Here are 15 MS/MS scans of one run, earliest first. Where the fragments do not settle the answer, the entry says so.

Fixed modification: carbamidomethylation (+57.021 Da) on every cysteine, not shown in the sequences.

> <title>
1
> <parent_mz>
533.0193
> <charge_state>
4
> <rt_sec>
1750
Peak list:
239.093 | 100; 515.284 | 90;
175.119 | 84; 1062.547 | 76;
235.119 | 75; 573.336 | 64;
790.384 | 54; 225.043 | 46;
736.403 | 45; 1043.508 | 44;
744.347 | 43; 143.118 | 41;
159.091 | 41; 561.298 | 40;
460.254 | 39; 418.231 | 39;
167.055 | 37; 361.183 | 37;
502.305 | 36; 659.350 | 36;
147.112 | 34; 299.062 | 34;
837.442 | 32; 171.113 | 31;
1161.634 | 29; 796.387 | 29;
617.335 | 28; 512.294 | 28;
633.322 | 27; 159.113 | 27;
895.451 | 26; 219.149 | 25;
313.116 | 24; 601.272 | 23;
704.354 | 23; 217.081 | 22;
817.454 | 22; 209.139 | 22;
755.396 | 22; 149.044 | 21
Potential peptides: none found

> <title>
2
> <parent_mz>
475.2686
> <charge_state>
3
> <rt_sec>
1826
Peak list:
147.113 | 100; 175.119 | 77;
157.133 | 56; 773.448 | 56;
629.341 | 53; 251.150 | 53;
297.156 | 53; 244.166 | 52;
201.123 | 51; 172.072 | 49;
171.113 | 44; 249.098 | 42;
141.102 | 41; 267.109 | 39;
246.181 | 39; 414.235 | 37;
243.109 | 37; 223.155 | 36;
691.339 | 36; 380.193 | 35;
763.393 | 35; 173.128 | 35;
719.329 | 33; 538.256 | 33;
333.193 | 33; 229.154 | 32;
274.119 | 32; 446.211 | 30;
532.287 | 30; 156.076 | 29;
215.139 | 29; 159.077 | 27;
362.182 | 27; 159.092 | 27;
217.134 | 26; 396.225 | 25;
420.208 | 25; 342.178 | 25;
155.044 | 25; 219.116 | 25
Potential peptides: {"TGLEHISVNQVVK": 0.65, "something unlisted": 0.35}
Annotated peaks: y1 147.113 | b2 159.077 | y3++ 173.128 | y2-NH3 229.154 | a3 244.166 | y2 246.181 | int. VNQ 342.178 | int. LEH-H2O 362.182 | int. LEH 380.193 | int. ISVN 414.235 | b5 538.256 | y7 773.448

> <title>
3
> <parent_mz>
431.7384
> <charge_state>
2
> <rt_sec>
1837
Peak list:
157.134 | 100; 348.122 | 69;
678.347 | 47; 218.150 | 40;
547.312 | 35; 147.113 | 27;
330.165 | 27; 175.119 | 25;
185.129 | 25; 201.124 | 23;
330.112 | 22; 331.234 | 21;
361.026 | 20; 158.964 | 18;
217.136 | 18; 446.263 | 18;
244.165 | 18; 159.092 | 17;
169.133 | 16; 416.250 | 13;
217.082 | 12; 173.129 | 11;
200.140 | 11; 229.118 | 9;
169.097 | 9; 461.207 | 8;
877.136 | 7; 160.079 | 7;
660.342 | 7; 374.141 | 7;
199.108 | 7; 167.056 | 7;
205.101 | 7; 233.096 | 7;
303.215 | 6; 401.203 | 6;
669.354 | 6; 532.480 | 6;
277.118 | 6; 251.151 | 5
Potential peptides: {"ALMTDLAK": 0.98}
PTMs: none
Annotated peaks: y1 147.113 | a2 157.134 | b2 185.129 | y2-H2O 200.140 | y2-NH3 201.124 | int. MT-CO 205.101 | int. TD 217.082 | y2 218.150 | int. DL 229.118 | int. MT 233.096 | int. MTD-H2O 330.112 | int. TDL 330.165 | y3 331.234 | int. MTD 348.122 | int. TDLA 401.203 | y4 446.263 | int. LMTD 461.207 | y5 547.312 | y6-H2O 660.342 | y6 678.347

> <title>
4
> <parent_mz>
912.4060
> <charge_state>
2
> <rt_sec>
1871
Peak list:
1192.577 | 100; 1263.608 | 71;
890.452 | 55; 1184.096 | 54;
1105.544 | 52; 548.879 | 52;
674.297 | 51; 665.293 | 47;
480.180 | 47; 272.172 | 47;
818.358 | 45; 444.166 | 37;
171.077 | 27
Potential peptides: {"EGDSTAASNTGGWSAVASR": 0.60, "something unlisted": 0.40}
Annotated peaks: y9 890.452 | y11 1105.544 | y12 1192.577 | y13 1263.608

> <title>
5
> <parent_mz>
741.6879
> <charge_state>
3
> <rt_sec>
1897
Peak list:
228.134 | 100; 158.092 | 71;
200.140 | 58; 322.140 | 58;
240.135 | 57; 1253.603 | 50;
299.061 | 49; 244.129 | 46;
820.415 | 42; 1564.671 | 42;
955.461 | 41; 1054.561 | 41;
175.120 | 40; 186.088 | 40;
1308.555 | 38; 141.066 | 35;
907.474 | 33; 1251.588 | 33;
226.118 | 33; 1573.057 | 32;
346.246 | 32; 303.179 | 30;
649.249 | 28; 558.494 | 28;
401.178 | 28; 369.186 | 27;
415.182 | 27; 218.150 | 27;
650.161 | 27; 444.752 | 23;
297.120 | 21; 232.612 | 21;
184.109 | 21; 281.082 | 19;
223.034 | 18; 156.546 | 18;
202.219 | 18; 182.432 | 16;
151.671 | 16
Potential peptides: unidentified

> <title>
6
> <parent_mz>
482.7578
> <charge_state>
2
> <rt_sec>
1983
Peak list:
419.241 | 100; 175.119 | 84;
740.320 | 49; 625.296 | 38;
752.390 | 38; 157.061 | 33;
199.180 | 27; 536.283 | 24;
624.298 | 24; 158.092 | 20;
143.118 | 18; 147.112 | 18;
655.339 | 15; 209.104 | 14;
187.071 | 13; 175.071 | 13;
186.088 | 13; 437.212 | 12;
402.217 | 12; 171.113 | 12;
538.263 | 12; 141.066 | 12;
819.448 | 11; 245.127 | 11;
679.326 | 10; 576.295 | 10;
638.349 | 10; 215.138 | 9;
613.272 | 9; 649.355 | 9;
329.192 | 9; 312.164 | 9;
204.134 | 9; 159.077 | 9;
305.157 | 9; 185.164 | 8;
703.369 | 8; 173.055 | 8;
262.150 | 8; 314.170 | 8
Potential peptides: unassigned

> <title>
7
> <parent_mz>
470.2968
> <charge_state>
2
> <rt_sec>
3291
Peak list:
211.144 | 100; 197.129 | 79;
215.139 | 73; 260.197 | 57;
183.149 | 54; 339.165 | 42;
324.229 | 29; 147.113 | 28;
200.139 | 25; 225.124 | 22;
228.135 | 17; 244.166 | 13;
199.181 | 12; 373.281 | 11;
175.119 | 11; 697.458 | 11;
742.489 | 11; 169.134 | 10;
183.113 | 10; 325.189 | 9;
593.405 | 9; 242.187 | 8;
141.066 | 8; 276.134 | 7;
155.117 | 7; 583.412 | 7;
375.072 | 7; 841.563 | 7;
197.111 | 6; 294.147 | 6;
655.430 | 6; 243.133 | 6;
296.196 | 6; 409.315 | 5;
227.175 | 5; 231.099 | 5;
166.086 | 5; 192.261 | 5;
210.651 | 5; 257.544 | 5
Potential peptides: {"ELNIPLIK": 0.85, "something unlisted": 0.15}
PTMs: none
Annotated peaks: y1 147.113 | a2 215.139 | b2-H2O 225.124 | y2-H2O 242.187 | b2 243.133 | y2 260.197 | int. IPL 324.229 | int. NIP 325.189 | b3-H2O 339.165 | y3 373.281 | y5 583.412 | y6 697.458

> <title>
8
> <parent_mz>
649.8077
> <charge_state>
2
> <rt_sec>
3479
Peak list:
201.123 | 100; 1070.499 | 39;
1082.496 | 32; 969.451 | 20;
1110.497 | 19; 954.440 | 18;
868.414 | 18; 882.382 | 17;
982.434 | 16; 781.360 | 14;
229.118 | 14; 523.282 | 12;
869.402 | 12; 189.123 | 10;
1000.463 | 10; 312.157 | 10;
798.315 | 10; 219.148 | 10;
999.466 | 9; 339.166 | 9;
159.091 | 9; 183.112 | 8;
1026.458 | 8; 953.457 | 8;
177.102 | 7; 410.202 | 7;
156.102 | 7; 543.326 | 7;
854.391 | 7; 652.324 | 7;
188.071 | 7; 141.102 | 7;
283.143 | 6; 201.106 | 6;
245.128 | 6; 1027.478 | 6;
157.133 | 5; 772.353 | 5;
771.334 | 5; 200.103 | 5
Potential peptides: no reliable match

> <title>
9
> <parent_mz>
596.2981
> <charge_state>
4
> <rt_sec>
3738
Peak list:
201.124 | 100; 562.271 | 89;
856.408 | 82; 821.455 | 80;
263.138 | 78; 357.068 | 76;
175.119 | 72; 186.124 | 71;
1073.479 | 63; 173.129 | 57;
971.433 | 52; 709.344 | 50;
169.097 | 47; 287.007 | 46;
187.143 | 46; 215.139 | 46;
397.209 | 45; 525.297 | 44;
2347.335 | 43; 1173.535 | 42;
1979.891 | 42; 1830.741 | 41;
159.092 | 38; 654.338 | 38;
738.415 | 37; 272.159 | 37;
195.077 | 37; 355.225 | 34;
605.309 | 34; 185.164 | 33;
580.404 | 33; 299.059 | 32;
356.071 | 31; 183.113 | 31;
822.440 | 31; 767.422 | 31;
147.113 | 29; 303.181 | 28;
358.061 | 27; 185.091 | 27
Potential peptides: {"NVKPALDELTQTTDFFSHYR": 0.90}
PTMs: none
Annotated peaks: y1 175.119 | a2 186.124 | int. PALD 397.209 | y4 562.271 | y5 709.344 | b7 738.415 | y6 856.408 | y7 971.433 | y9 1173.535

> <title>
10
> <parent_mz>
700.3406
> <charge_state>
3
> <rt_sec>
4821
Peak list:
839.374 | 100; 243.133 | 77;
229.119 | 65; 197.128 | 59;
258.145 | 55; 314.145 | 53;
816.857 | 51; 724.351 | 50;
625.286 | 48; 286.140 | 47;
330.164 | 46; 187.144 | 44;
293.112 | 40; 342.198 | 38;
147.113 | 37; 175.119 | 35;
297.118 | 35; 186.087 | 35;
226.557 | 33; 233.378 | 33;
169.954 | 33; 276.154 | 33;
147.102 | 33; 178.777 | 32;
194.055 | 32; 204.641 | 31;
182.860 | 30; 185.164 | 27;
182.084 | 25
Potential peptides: {"ANQLEVLYDTIDVDAYEK": 0.90}
PTMs: none
Annotated peaks: y1 147.113 | b2 186.087 | y2-H2O 258.145 | y2 276.154 | int. VDA 286.140 | b3-NH3 297.118 | b3 314.145 | int. DTI 330.164 | y5 625.286 | y6 724.351 | y7 839.374

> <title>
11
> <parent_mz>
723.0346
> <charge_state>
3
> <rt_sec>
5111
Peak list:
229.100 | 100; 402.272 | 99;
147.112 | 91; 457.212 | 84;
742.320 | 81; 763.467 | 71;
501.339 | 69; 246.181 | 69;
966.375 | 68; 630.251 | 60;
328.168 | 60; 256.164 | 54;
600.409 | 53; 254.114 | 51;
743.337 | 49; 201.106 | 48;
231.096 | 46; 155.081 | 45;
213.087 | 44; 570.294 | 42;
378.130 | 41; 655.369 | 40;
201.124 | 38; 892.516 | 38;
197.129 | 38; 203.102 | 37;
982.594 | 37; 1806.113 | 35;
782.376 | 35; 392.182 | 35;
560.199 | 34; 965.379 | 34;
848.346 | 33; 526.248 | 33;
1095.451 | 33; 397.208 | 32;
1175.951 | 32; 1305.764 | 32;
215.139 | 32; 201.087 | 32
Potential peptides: {"SSPMVELTEAETEYVVGVVK": 0.90}
PTMs: none
Annotated peaks: y1 147.112 | y2 246.181 | b3-H2O 254.114 | int. VVG 256.164 | int. PMV 328.168 | int. EYV 392.182 | y4 402.272 | int. PMVE 457.212 | y5 501.339 | int. PMVEL 570.294 | y6 600.409 | y7 763.467 | y8 892.516

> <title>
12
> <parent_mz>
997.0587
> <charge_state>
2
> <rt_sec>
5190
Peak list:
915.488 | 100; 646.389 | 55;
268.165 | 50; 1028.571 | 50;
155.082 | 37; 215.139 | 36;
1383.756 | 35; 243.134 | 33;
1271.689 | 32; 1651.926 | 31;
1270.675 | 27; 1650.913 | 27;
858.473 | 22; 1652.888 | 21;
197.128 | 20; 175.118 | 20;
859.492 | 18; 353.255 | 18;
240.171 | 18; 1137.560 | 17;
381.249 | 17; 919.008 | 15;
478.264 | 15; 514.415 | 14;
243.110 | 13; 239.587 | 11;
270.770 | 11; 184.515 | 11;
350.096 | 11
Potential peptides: unassigned

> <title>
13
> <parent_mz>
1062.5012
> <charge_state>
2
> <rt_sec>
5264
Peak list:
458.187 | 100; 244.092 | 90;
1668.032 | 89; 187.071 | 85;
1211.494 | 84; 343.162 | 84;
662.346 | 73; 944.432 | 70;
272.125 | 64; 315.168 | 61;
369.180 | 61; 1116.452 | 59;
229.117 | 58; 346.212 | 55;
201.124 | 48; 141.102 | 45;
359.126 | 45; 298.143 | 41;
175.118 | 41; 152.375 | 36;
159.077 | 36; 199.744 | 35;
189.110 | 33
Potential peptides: unassigned

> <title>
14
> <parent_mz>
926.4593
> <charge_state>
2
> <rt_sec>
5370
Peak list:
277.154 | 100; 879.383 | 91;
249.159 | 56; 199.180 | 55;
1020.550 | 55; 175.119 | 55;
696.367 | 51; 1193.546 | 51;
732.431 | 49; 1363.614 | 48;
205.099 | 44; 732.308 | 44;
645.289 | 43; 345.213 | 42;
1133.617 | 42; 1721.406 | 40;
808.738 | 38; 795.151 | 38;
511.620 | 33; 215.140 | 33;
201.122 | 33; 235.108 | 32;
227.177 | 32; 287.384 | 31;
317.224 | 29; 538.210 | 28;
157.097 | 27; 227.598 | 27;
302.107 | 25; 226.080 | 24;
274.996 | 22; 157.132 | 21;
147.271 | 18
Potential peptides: {"IIDFGLSNLFSPEEDR": 0.90}
PTMs: none
Annotated peaks: y1 175.119 | a2 199.180 | b2 227.177 | y5 645.289 | y6 732.308 | y7 879.383 | y10 1193.546

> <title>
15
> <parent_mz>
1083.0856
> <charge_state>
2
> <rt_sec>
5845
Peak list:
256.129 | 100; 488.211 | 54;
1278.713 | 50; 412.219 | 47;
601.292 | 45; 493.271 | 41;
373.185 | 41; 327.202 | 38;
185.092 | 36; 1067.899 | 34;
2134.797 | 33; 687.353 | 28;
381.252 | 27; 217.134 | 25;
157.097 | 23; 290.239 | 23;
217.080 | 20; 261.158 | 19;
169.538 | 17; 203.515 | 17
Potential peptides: {"SPAVGVVYNPFQDLLFTGIK": 0.60, "something unlisted": 0.40}
Annotated peaks: a2 157.097 | b2 185.092 | b3 256.129 | int. LF 261.158 | int. AVGV 327.202 | int. PFQ 373.185 | b5 412.219 | int. PFQD 488.211 | b6-H2O 493.271 | y11 1278.713

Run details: Species sampled: Madurella mycetomatis. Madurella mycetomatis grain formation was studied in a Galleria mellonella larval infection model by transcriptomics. Conditions of this sample: strain: MM55; material: mycelia; treatment: iron limitation; time: 7 days; medium: iron-deplete yeast nitrogen base with glucose and glutamine, pH 6.5; extract: SDS lysate, FASP tryptic digest. The protease here was trypsin. Instrument used: Q Exactive. Fragmentation used: HCD.